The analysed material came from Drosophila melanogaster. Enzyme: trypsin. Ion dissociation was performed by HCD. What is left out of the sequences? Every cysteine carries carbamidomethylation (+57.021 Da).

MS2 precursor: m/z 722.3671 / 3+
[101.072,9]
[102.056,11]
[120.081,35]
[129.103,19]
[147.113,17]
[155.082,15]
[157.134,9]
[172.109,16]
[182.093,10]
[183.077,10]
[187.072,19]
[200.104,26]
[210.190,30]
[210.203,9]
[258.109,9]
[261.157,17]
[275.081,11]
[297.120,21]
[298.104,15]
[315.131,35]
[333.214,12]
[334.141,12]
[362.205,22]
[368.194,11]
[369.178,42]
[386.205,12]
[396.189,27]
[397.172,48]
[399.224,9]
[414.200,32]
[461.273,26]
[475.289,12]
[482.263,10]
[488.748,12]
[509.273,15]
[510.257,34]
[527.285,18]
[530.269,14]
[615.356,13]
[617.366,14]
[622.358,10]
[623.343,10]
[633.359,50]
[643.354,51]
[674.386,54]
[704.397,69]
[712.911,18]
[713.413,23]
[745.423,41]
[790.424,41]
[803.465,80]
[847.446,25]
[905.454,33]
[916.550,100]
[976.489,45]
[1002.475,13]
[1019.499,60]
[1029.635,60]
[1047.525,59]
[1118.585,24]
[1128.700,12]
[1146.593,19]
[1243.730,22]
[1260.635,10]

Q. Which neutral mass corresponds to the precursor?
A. That works out to 2164.079 Da: (m/z − 1.00728) × 3.

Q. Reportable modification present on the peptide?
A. No.

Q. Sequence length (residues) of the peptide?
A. It contains 23 residues.

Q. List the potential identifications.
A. RGTSAGLFGEAVNCAGGVGASVK
Posterior probability: 0.99

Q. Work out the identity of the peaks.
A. y11 (1019.50) | b11 (1047.53) | y8 (674.39) | b7 (643.35) | b10 (976.49) | y9 (745.42) | b8 (790.42) | F immonium (120.08) | y11 2+ (510.26) | y10 (905.45) | y5 (461.27) | b9 (847.45) | y1-H2O (129.10) | b12 (1146.59) | y1 (147.11) | y7 (617.37) | b6 (530.27) | a7 (615.36) | y11-NH3 (1002.48) | int FGE (334.14) | b10 2+ (488.75) | y3 (333.21) | E immonium (102.06) | b13 (1260.64) | int GEA (258.11)
Further peaks fit a co-eluting peptide: QADVIIVAGTLTNK [z=2] - b2 (200.10) | y2 (261.16) | b3 (315.13) | y3 (362.21) | b4 (414.20) | y4 (475.29) | b5 (527.29) | y6 (633.36) | y7 (704.40) | y8 (803.47) | y9 (916.55) | y10 (1029.64) | y11 (1128.70) | y12 (1243.73)